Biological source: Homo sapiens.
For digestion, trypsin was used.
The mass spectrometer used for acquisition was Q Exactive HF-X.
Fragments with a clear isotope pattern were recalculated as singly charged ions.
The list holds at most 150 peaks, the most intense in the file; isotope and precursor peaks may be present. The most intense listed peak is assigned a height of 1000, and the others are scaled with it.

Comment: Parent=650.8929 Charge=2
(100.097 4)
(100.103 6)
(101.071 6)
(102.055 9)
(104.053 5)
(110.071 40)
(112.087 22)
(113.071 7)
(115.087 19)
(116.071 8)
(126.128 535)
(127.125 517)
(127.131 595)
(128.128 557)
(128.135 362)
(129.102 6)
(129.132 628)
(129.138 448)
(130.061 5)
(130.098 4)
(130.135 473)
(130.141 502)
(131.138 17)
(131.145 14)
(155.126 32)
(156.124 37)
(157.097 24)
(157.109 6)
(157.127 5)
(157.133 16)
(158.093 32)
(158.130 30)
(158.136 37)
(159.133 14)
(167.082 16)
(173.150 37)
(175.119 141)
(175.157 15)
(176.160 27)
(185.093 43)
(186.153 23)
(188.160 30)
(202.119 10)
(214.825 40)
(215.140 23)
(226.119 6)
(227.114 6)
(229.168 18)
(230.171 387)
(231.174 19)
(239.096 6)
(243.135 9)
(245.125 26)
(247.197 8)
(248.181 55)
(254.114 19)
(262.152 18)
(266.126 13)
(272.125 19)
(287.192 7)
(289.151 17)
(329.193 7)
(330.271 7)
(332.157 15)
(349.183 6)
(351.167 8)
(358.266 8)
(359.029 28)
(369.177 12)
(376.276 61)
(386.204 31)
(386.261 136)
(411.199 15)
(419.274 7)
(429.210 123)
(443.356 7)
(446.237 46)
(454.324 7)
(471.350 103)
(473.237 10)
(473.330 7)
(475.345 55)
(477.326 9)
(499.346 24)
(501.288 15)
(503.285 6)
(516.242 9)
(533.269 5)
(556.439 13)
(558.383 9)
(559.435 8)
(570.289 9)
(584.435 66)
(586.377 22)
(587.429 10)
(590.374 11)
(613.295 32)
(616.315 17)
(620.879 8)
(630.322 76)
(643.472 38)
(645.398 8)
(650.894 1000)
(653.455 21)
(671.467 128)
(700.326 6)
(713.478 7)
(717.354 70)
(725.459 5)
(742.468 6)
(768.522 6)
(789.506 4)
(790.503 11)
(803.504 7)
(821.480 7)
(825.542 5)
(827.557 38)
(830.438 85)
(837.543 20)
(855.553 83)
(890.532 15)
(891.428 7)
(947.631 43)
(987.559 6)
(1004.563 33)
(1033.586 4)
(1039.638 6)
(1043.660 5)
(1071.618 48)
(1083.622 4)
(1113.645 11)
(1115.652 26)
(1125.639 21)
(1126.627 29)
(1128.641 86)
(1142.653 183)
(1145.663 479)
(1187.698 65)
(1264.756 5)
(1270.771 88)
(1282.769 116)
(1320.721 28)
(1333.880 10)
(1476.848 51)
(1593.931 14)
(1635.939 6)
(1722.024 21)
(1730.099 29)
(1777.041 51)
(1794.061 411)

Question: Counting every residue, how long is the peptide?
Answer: Residues: 10.

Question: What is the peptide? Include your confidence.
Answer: LK(+229.16)LSPSPSSR
Estimated confidence: 99%

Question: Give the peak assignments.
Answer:
imm(R-NH3) 112.087
reporter 126.128
reporter 127.125
reporter 127.131
reporter 128.128
reporter 128.135
reporter 129.132
reporter 129.138
reporter 130.135
reporter 130.141
reporter 131.138
reporter 131.145
y1-H2O 157.109
y1-NH3 158.093
y1 175.119
intact tag 230.171
intact tag M+1 231.174
y2-NH3 245.125
int SPS-H2O 254.114
y2 262.152
int SPS 272.125
y3-NH3 332.157
y3 349.183
int SPSP 369.177
b6-H2O^2 419.274
y4-NH3 429.210
a2 443.356
y4 446.237
b2-NH3 454.324
b2 471.350
y5-NH3 516.242
y5 533.269
a3 556.439
int K(+229.16)LS 558.383
b3 584.435
y6-NH3 613.295
y6 630.322
a4 643.472
precursor^2 650.894
b4-H2O 653.455
b4 671.467
y7-NH3 700.326
y7 717.354
b5 768.522
a6 827.557
y8 830.438
b6-H2O 837.543
b6 855.553
b8 1039.638
y9 1187.698

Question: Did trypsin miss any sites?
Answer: Uncut after K2; total 1.

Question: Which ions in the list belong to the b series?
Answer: b2, b3, b4, b5, b6 and b8.

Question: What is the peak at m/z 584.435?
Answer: m/z 584.435 is b3: the first 3 residues (LKL), charge 1+.